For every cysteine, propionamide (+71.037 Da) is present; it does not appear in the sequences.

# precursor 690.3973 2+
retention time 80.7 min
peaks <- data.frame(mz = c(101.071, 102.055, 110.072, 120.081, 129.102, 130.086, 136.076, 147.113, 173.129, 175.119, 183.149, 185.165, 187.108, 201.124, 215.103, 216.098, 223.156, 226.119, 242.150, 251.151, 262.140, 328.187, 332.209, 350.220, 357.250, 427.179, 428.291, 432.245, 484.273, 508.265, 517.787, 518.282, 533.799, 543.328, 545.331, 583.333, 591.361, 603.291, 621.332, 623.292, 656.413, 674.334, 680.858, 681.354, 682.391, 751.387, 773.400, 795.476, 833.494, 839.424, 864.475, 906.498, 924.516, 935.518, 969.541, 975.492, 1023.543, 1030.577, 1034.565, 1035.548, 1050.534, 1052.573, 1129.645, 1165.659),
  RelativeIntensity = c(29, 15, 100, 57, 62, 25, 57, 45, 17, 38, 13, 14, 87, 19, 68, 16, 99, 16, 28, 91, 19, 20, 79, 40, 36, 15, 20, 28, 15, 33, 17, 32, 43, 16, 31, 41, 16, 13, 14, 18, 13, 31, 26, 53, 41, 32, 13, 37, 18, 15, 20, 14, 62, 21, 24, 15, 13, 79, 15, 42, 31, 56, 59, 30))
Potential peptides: {"HIVPACFLAPLK": "99%"}
PTMs: only the fixed ones
Elemental formula: C66H106N16O14S
Calculated mass: 1378.7795 Da
Share of listed intensity explained: 39%
Backbone bonds with an ion: 6 of 11
Taxon: Homo sapiens
Precursor neutral mass: 1378.780 Da
Order taken from the database: H1-I2, P4-F7, P10-L11
Peak assignments:
mz,ion
110.072,H immonium
120.081,F immonium
129.102,y1-H2O
130.086,y1-NH3
147.113,y1
223.156,a2
251.151,b2
332.209,b3-H2O
350.220,b3
357.250,y3
428.291,y4
674.334,internal PACFLA
839.424,b7
1023.543,b9
1030.577,y9
1129.645,y10

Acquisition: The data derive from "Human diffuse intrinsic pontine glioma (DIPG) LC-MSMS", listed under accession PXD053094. The sample under study is from Homo sapiens. The protease here was trypsin. Acquisition details: instrument Q Exactive HF, fragmentation HCD.